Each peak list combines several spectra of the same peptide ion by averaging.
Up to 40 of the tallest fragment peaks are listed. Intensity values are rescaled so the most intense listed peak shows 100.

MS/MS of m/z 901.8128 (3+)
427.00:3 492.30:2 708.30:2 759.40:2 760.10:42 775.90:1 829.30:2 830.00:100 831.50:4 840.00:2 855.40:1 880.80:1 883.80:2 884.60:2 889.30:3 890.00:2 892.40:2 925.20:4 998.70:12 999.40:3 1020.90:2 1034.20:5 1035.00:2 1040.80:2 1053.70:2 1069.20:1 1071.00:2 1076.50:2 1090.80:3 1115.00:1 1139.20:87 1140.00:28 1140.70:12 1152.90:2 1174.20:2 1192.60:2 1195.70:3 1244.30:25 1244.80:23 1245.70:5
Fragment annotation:
b7: 708.30
y22 3+: 760.10
y24 3+: 830.00
y16 2+: 840.00
y17 2+: 889.30
y18 2+: 925.20
y19 2+: 998.70
y20 2+: 1034.20
y21 2+: 1090.80
y22 2+: 1139.20
y23 2+: 1195.70
y24 2+: 1244.30
Call: SEPLPLAFAVQDGASYAGAILKDELK (0.90)
Modified residues: none
Chemical formula: C123H195N29O39
Calculated mass: 2702.4167 Da
Explained intensity: 71%
Backbone bonds with an ion: 9 of 25
Organism: Escherichia coli

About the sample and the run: The material is from Escherichia coli. MS/MS fragmentation: CID. Fragment m/z values are accurate only to about 0.5.